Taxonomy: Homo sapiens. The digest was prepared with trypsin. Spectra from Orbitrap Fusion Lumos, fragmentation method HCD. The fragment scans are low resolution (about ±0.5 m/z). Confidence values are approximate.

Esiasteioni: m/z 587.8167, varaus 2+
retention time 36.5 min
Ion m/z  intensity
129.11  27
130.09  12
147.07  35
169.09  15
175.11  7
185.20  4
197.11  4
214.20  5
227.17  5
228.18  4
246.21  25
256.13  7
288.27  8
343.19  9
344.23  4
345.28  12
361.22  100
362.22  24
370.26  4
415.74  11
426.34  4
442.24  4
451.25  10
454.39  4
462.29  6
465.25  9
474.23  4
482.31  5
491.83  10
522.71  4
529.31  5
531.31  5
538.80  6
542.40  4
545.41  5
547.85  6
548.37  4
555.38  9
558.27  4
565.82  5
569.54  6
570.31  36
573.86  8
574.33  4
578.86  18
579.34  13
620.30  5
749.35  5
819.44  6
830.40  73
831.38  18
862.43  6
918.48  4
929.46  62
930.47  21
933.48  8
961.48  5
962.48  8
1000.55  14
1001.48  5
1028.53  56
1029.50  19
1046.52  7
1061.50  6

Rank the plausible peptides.
GRVIEC[Carbamidomethyl]DVVK - 99%

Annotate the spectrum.
129.11 (y1-H2O) | 147.07 (y1) | 197.11 (b2-NH3) | 214.20 (b2) | 246.21 (y2) | 345.28 (y3) | 415.74 (b7^2) | 426.34 (b4) | 442.24 (y4-H2O) | 465.25 (b8^2) | 555.38 (b5) | 578.86 (p-H2O^2) | 620.30 (y5) | 749.35 (y6) | 830.40 (b7) | 831.38 (b7 iso1) | 862.43 (y7) | 929.46 (b8) | 930.47 (b8 iso1) | 961.48 (y8) | 1000.55 (a9) | 1028.53 (b9) | 1029.50 (b9 iso1)

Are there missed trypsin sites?
1, C-terminal to R2.

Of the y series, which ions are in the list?
y1, y2, y3, y5, y6, y7 and y8.

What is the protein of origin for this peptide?
RNA-binding protein 14 (RBM14, Q96PK6), residues 103 to 112.